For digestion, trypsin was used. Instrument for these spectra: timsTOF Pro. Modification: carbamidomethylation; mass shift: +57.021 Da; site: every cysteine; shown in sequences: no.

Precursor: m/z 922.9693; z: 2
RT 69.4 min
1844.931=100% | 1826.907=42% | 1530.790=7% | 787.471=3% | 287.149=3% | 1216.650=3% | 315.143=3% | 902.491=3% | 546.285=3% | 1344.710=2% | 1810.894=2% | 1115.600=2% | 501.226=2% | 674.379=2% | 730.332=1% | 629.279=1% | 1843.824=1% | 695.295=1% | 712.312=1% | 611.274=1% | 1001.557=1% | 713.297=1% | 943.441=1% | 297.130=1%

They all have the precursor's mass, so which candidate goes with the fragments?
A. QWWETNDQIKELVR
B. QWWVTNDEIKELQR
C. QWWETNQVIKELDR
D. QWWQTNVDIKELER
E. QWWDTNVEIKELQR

D, sequence QWWQTNVDIKELER.

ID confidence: confident, 99%
Peak identities: 1844.931 p, 1530.790 y12, 787.471 y6, 287.149 a2, 1216.650 y10, 315.143 b2, 902.491 y7, 546.285 y4, 1344.710 y11, 1115.600 y9, 501.226 b3, 674.379 y5, 730.332 b5, 629.279 b4, 712.312 b5-18, 611.274 b4-18, 1001.557 y8, 713.297 b5-17, 943.441 b7, 297.130 b2-18